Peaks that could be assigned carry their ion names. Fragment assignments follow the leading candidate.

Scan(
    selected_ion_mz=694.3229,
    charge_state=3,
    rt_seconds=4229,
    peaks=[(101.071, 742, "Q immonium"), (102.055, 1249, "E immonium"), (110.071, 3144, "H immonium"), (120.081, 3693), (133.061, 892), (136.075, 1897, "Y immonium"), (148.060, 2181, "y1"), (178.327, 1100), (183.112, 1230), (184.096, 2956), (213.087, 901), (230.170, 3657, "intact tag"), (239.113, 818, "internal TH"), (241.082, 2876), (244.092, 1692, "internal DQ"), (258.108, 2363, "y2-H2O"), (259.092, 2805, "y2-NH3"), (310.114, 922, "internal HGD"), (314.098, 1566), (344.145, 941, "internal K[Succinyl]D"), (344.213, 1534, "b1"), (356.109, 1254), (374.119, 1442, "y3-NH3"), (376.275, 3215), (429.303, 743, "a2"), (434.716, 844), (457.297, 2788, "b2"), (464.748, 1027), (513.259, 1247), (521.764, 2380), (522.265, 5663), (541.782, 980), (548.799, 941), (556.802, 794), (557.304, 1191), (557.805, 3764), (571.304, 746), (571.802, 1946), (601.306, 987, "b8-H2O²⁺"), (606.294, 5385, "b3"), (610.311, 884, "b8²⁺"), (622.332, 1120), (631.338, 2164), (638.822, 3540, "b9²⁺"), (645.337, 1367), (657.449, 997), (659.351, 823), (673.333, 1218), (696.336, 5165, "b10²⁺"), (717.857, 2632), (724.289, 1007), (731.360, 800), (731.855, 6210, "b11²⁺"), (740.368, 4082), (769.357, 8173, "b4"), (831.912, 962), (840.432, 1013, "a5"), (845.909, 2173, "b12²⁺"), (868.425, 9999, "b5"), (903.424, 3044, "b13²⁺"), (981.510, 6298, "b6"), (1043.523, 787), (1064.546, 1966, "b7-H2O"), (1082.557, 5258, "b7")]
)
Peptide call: [TMT6plex]-NIC[Methylthio]YVITHGDAK[Succinyl]DQE
ID confidence: fairly confident
Lower-ranked matches: n/a
Molecular formula: C85[13C]4H138N21[15N]O31S2; Share of listed intensity explained: 60%; Cleavages seen: 14 of 14; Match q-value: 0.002; Order not fixed by the main ion series: none

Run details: In terms of species, the sample is from Mus musculus. Experimental condition: strain: C57BL/6J; material: quadriceps muscle; extract: TiO2 phosphopeptide enrichment (acetyl-lysine flow-through); sex: male; mixed groups: young, aged, aged + Corylin, pooled reference. The protease here was trypsin. Spectrometer: Orbitrap Fusion Lumos.